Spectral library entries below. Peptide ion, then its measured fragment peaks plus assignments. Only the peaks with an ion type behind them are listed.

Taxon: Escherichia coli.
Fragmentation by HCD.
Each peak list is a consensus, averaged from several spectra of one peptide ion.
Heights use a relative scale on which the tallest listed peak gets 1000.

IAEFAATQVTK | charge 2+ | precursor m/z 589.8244
#1 120.0810 : 859 F immonium
#2 129.1025 : 826 y1-H2O
#3 130.0866 : 440 y1-NH3
#4 147.1131 : 658 y1
#5 155.0815 : 180 internal-AT-H2O
#6 157.1338 : 947 a2
#7 173.0922 : 165 internal-AT
#8 173.1291 : 344 internal-VT-CO
#9 185.1287 : 1000 b2
#10 201.0871 : 345 internal-AE
#11 201.1240 : 445 internal-VT
#12 219.1135 : 112 internal-FA
#13 226.1197 : 132 internal-AAT-H2O
#14 230.1139 : 263 internal-TQ
#15 244.1306 : 107 internal-AAT
#16 248.1614 : 242 y2
#17 249.1246 : 178 internal-EF-CO
#18 277.1181 : 115 internal-EF
#19 296.1625 : 94 b3-H2O
#20 301.1510 : 132 internal-ATQ
#21 314.1719 : 274 b3
#22 347.2298 : 189 y3
#23 372.1883 : 112 internal-AATQ
#24 475.2884 : 141 y4
#25 576.3347 : 385 y5
#26 647.3728 : 365 y6
#27 718.4129 : 362 y7
#28 865.4795 : 296 y8
#29 994.5219 : 174 y9
#30 1065.5646 : 166 y10
Posterior probability: 0.99

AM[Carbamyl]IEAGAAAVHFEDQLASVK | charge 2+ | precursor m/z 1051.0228
#1 101.0709 : 131 Q immonium
#2 110.0713 : 526 H immonium
#3 120.0807 : 649 F immonium
#4 129.1020 : 802 y1-H2O
#5 130.0859 : 242 y1-NH3
#6 147.1127 : 523 y1
#7 246.1792 : 195 y2
#8 314.1689 : 174 internal-IEA
#9 333.2157 : 213 y3
#10 404.2482 : 209 y4
#11 807.4194 : 493 y16++
#12 889.4617 : 171 y8
#13 928.4676 : 146 b10
#14 1018.4983 : 185 y9-H2O
#15 1036.5248 : 172 y9
#16 1173.5861 : 1000 y10
#17 1272.6635 : 261 y11
#18 1343.6750 : 245 y12
#19 1414.7314 : 155 y13
#20 1542.7939 : 278 y15
#21 1613.8085 : 452 y16
#22 1742.8245 : 202 y17
Posterior probability: 0.98